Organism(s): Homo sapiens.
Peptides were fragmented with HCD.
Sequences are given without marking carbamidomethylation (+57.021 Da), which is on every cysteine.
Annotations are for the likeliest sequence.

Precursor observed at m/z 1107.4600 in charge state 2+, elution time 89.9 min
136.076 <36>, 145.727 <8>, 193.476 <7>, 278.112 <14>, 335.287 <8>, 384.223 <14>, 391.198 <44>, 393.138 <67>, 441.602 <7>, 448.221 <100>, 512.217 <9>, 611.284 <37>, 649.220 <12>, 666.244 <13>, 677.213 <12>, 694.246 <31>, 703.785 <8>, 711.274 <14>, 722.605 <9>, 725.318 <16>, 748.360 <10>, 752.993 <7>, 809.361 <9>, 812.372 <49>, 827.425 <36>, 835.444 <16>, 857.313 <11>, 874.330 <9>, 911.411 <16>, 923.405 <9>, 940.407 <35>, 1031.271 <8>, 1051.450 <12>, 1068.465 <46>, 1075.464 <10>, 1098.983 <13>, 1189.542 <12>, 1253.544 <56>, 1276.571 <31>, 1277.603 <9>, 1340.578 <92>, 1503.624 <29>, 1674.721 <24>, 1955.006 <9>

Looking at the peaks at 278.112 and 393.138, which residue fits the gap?
The spacing of 115.026 matches aspartate (D), whose residue mass is 115.027.

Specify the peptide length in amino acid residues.
19 residues long.

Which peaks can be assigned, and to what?
391.198 y(3), 448.221 y(4), 611.284 y(5), 725.318 y(6), 812.372 y(7), 940.407 y(8), 1068.465 y(9), 1253.544 y(11), 1340.578 y(12), 1503.624 y(13), 809.361 y(14)++, 1674.721 y(15), 911.411 y(16)++, 278.112 b(2), 393.138 b(3), 711.274 b(6), 874.330 b(7), 384.223 y(4)-CH4SO, 748.360 y(7)-CH4SO, 923.405 y(8)-NH3, 1051.450 y(9)-NH3, 694.246 b(6)-NH3, 857.313 b(7)-NH3, 1075.464 precursor-CH4SO++, 136.076 immonium Y

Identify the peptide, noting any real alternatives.
YNDFGNYSGQQQSNYGPM(ox)K
Chance of being right: 0.99

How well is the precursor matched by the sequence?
-3.0 ppm, based on a calculated m/z of 1107.4633.

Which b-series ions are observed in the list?
b2, b3, b6 and b7.